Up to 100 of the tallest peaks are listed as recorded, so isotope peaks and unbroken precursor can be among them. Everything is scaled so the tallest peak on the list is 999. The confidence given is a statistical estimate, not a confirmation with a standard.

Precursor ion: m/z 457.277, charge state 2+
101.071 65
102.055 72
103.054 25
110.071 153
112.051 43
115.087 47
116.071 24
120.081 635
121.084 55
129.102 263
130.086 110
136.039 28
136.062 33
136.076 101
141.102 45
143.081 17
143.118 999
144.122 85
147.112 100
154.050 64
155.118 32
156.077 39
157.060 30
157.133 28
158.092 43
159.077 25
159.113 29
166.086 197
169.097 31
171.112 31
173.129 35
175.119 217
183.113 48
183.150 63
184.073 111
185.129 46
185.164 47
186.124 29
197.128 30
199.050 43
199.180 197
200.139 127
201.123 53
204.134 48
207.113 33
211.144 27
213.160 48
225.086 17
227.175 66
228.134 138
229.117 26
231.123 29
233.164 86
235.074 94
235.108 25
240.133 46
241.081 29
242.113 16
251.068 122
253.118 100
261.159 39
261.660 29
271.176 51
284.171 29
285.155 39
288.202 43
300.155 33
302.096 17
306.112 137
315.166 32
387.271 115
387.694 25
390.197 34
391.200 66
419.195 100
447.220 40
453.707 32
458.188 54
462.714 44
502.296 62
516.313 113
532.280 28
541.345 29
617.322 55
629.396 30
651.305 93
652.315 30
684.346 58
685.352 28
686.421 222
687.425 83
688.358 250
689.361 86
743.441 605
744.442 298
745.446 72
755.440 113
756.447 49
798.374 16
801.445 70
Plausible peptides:
1. [Carbamidomethyl]-IGGLEVLR (good)
Theoretical neutral mass: 912.5393 Da | Intensity explained: 39% | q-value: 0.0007 | From protein: Uncharacterized protein (D9Q98_000331, A0A9D4TXZ2) | Protein positions: 204-211 | Taxon: Chlorella vulgaris | Measured neutral mass: 912.539 Da
Fragment ions: 175.12 = y1; 288.20 = y2; 387.27 = y3; 516.31 = y4; 629.40 = y5; 686.42 = y6; 743.44 = y7; 171.11 = b1; 228.13 = b2; 285.16 = b3; 158.09 = y1-NH3; 271.18 = y2-NH3; 143.12 = a1; 200.14 = a2; 300.16 = int(GLE); 102.06 = imm. E; 144.12 = a1+i; 687.43 = y6+i; 744.44 = y7+i; 745.45 = y7+2i

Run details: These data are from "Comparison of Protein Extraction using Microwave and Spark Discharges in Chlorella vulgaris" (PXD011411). Species of origin: Chlorella vulgaris. Sample details: material: whole cells; treatment: spark discharge; extract: pellet; time: directly processed. Digestion of the proteins employed trypsin. For these measurements the instrument was Q Exactive and fragmentation was done by HCD.